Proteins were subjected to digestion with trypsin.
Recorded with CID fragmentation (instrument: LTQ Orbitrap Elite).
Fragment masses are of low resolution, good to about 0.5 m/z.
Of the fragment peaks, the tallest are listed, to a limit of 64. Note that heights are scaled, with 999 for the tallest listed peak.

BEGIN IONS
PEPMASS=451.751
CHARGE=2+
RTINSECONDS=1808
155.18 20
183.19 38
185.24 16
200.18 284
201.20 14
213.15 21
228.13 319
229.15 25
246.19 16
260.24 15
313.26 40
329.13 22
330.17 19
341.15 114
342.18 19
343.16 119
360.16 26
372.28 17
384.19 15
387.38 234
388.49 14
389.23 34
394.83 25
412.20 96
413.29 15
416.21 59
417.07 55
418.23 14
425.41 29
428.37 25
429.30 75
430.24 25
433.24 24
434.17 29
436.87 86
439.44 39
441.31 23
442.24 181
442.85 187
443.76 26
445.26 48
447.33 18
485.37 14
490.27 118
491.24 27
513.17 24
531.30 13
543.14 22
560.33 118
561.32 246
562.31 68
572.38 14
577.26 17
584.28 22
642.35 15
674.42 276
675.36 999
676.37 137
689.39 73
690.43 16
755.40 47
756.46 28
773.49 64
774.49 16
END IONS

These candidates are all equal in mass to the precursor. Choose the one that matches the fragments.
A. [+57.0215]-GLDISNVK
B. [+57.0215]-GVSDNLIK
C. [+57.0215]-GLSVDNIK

Candidate A, [+57.0215]-GLDISNVK.

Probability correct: 0.85
Peak annotations: 360.16 (y3), 560.33 (y5), 675.36 (y6), 394.83 (y7^2), 228.13 (b2), 343.16 (b3), 429.30 (y4-H2O), 200.18 (a2), 442.85 (p-H2O^2), 676.37 (y6 iso1)